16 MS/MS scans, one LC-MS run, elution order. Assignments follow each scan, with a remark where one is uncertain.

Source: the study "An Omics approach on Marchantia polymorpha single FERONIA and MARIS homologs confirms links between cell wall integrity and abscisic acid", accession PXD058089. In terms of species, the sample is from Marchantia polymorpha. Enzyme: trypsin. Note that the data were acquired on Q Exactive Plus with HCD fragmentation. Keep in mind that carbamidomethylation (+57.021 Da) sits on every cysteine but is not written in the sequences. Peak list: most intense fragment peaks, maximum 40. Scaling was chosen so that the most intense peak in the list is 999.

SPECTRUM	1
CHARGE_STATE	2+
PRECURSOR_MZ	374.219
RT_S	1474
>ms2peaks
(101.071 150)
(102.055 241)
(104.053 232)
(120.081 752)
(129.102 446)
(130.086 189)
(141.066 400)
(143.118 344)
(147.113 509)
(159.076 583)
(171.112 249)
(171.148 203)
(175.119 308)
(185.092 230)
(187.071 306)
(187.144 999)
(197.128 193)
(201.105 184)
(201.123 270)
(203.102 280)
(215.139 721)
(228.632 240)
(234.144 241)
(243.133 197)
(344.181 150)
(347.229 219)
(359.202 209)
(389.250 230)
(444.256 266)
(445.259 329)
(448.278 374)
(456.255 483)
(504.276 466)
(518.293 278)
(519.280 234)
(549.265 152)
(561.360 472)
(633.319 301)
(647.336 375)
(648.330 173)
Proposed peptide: GEITSLK (prob. 70%)
Peaks accounted for: 147.113 y1, 347.229 y3, 448.278 y4, 561.360 y5, 187.071 b2, 129.102 y1-H2O, 130.086 y1-NH3, 159.076 a2, 344.181 int EIT, 102.055 E immonium

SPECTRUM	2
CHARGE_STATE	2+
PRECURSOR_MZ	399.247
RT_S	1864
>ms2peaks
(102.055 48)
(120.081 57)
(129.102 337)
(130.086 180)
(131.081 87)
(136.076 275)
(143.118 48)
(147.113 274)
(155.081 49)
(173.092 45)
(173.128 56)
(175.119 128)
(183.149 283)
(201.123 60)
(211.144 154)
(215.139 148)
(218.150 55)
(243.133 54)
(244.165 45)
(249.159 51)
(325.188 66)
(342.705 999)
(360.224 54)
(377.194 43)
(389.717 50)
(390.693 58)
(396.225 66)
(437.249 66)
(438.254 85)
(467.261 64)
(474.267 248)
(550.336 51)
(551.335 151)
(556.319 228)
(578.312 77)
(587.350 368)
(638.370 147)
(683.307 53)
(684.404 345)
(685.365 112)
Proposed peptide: LPLNAAAK (prob. 95%)
Modified residues: none; Formula: C36H64N10O10; Bonds covered: 6 of 7; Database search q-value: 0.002; Order taken from the database: none
Peaks accounted for: 147.113 y1, 218.150 y2, 360.224 y4, 474.267 y5, 587.350 y6, 684.404 y7, 342.705 y7++, 211.144 b2, 129.102 y1-H2O, 130.086 y1-NH3, 201.123 y2-NH3, 183.149 a2, 325.188 int PLN, 396.225 int PLNA, 467.261 int PLNAA

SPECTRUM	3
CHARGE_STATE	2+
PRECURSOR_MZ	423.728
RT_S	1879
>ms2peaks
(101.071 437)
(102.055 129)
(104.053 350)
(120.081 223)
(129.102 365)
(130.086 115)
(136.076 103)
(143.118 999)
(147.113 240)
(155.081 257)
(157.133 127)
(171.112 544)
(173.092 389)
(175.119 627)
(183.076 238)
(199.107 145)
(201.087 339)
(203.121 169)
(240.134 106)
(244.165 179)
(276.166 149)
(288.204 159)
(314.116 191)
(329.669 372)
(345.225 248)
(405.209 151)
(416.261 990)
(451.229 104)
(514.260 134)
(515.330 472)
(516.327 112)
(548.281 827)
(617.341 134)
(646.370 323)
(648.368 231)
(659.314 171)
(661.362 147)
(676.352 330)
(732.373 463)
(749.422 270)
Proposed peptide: EAMVAAVR (prob. 95%)
Modified residues: none; Formula: C35H63N11O11S; Bonds covered: 5 of 7; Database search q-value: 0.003; Taxon: Marchantia polymorpha; Order taken from the database: E1-A2, A6-V7
Peaks accounted for: 175.119 y1, 345.225 y3, 416.261 y4, 515.330 y5, 646.370 y6, 201.087 b2, 183.076 b2-H2O, 314.116 b3-H2O, 102.055 a1, 173.092 a2, 104.053 M immonium

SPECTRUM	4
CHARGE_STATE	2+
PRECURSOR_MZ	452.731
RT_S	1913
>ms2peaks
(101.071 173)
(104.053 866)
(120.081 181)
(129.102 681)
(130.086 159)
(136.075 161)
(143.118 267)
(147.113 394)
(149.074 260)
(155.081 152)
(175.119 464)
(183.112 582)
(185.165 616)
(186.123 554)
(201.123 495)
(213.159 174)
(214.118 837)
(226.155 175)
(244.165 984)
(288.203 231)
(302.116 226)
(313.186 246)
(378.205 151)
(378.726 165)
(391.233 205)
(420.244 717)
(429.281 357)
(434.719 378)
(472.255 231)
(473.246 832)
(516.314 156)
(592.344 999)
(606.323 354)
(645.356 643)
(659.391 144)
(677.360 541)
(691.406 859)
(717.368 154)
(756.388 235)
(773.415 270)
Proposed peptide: MQEEVLR (prob. 90%)
Modified residues: none; Formula: C37H65N11O13S; Bonds covered: 5 of 6; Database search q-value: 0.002; Taxon: Marchantia polymorpha; Order taken from the database: E4-V5
Peaks accounted for: 175.119 y1, 288.203 y2, 516.314 y4, 645.356 y5, 773.415 y6, 756.388 y6-NH3, 378.205 y6-H2O++, 101.071 Q immonium, 104.053 M immonium

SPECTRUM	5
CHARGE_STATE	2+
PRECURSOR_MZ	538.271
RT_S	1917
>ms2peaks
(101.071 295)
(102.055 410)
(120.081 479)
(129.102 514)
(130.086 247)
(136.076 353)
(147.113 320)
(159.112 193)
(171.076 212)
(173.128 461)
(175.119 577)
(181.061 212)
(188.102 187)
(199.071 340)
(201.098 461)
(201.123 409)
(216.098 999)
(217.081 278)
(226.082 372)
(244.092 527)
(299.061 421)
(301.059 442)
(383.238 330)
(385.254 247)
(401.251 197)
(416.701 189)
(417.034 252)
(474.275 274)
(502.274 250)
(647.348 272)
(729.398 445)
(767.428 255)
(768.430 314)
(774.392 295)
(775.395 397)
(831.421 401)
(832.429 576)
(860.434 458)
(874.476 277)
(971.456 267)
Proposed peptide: NTMNINAAAR (prob. 75%)
Peaks accounted for: 175.119 y1, 502.274 y5, 729.398 y7, 860.434 y8, 216.098 b2, 199.071 b2-NH3, 188.102 a2

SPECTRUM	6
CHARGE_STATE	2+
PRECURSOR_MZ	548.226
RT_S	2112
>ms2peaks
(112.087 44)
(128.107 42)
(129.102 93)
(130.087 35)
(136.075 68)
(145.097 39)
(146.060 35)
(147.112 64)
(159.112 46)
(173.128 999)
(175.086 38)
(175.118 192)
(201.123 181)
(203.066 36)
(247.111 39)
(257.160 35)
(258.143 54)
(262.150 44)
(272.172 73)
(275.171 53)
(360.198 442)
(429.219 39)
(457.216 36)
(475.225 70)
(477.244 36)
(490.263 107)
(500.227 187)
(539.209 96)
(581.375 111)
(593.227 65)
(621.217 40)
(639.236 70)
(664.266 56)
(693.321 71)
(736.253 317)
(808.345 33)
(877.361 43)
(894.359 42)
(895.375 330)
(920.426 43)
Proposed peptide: unassigned

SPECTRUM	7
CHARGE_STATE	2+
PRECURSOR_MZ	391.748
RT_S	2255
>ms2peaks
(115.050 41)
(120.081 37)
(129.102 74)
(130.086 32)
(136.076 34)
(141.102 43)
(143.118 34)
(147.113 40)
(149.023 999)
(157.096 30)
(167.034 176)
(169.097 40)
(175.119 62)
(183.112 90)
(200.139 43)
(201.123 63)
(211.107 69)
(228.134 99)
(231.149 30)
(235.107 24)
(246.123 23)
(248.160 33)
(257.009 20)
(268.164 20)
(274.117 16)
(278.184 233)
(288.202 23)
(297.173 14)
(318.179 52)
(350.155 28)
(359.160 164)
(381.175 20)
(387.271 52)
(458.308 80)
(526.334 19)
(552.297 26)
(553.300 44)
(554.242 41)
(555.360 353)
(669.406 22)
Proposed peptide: LNPAVIR (prob. 90%)
Modified residues: none; Formula: C35H63N11O9; Bonds covered: 6 of 6; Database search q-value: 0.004; Order taken from the database: none
Peaks accounted for: 175.119 y1, 288.202 y2, 387.271 y3, 458.308 y4, 555.360 y5, 278.184 y5++, 669.406 y6, 228.134 b2, 211.107 b2-NH3, 200.139 a2, 268.164 int PAV

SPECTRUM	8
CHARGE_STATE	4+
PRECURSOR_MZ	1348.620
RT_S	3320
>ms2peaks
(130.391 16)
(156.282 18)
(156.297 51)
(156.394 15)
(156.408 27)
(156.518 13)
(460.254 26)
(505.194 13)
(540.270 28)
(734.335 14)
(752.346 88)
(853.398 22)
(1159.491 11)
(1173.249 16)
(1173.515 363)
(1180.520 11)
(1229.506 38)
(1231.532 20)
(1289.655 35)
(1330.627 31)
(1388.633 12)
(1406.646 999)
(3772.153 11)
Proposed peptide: none found

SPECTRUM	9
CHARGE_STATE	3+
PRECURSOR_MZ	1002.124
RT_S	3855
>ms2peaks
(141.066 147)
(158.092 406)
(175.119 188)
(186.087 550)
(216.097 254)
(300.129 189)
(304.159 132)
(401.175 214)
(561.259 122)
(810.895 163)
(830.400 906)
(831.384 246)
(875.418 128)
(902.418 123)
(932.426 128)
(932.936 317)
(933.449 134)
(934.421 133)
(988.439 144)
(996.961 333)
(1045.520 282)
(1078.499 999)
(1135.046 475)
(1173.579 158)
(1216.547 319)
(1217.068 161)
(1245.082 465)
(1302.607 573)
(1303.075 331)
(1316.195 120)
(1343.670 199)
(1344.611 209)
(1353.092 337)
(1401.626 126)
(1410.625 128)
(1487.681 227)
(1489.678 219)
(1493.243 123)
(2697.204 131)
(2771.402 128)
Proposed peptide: no confident match

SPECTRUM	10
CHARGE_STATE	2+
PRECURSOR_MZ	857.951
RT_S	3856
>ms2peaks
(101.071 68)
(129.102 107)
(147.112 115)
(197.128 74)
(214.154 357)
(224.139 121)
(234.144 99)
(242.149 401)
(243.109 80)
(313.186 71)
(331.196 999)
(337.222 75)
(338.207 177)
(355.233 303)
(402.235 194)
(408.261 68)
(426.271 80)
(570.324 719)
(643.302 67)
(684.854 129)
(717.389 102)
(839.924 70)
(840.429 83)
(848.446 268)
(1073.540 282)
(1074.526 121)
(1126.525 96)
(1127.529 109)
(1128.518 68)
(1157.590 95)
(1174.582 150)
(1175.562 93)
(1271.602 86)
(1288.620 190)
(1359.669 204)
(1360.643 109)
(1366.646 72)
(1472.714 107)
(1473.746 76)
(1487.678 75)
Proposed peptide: no confident match

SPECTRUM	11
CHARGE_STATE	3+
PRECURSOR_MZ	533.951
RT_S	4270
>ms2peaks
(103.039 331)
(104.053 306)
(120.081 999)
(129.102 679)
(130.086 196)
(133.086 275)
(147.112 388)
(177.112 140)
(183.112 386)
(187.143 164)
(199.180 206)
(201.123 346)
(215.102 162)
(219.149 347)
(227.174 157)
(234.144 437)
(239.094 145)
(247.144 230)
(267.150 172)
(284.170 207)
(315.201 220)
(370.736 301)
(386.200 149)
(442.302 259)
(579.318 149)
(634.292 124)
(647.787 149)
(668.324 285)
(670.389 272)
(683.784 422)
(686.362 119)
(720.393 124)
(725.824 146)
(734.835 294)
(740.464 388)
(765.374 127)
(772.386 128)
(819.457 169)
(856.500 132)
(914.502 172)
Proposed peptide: EVDVKDPFNNPVVK (prob. 90%)
Modified residues: none; Formula: C72H114N18O23; Bonds covered: 6 of 13; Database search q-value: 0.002; Order taken from the database: E1-V2, D3-V4, K5-D6, P7-F8, P11-V13
Peaks accounted for: 147.112 y1, 442.302 y4, 670.389 y6, 914.502 y8, 579.318 y10++, 686.362 y12++, 129.102 y1-H2O, 130.086 y1-NH3, 668.324 b6-H2O, 765.374 b7-H2O, 201.123 a2, 120.081 F immonium

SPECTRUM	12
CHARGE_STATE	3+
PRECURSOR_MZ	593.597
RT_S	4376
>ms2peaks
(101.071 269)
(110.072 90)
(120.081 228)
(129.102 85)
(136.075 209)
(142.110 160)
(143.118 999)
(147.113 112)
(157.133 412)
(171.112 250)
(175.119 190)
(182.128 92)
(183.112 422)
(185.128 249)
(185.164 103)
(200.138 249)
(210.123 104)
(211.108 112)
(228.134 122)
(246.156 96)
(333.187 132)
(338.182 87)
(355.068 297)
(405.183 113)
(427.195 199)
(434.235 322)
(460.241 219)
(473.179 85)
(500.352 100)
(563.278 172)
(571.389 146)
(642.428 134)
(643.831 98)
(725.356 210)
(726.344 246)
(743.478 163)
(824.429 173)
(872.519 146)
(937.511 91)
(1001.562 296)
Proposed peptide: not identified

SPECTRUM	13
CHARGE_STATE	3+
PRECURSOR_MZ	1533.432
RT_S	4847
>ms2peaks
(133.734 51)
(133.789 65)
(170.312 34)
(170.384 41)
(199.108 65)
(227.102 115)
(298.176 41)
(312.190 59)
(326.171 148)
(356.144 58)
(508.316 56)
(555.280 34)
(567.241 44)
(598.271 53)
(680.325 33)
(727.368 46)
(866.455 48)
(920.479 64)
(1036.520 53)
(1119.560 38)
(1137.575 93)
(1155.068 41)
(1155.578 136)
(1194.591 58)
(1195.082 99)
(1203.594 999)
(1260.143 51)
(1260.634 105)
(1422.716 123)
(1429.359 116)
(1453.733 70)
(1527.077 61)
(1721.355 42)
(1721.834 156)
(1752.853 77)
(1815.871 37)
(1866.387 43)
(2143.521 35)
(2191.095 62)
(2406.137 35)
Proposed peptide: not identified

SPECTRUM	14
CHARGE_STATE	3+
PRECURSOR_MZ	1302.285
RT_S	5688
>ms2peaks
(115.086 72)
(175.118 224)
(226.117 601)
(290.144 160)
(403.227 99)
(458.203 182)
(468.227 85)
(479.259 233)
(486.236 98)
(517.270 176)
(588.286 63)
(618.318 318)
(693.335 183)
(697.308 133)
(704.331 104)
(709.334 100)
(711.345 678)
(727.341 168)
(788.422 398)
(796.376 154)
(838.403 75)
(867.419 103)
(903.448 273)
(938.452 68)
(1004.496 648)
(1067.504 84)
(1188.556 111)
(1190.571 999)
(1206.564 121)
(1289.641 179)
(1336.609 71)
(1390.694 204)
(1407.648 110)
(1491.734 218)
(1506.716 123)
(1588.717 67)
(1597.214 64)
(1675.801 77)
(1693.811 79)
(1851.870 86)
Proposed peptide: unidentified

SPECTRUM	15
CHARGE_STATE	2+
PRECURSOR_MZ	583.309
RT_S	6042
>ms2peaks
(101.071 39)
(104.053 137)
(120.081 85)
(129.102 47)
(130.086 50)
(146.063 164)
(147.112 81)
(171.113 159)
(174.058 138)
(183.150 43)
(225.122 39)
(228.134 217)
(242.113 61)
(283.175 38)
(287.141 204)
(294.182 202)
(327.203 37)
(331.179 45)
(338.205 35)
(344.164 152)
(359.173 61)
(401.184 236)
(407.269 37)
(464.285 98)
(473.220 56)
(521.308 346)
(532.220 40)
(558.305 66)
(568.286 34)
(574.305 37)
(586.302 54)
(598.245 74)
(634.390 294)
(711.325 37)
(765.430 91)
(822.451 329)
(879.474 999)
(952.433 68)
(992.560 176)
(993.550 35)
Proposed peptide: no peptide assigned

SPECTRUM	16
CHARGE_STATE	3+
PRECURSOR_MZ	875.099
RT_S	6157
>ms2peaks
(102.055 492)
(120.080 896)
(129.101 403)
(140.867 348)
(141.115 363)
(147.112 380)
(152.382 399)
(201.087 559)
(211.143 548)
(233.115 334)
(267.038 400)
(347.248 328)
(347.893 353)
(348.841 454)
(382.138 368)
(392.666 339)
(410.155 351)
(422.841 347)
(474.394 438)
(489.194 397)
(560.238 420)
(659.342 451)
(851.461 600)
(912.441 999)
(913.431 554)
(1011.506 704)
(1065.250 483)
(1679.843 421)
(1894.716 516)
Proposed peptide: unassigned